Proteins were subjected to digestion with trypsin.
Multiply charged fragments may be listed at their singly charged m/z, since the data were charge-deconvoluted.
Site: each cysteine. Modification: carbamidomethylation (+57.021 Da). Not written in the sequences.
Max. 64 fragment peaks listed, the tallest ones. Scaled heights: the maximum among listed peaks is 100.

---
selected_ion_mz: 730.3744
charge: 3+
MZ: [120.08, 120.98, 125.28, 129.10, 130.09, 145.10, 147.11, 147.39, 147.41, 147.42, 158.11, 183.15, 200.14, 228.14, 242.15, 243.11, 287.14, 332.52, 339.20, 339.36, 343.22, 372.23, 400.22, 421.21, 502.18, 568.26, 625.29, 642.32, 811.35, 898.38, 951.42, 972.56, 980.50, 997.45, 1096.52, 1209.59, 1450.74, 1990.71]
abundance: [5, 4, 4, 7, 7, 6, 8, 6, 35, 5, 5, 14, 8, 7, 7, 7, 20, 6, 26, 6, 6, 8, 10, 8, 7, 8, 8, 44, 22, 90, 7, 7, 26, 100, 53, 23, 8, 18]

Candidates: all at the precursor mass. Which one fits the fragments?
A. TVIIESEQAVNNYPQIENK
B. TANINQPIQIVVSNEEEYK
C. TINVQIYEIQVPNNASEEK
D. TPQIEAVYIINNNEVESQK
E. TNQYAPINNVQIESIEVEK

TANINQPIQIVVSNEEEYK, labeled B. In terms of matched b and y ions, the counts are 1 for A, 11 for B, 1 for C, 2 for D and 1 for E.

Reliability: 0.99
Peaks accounted for: y1-H2O+ = 129.10, y1-NH3+ = 130.09, a2+ = 145.10, y1+ = 147.11, NI-CO internal = 200.14, NI internal = 228.14, IQ internal = 242.15, NQ internal = 243.11, b3+ = 287.14, QPI internal = 339.20, a4+ = 372.23, b4+ = 400.22, y3-H2O+ = 421.21, NEEE internal = 502.18, y4+ = 568.26, b6-NH3+ = 625.29, b6+ = 642.32, y6+ = 811.35, y7+ = 898.38, y8+ = 997.45, y9+ = 1096.52, y10+ = 1209.59, y12+ = 1450.74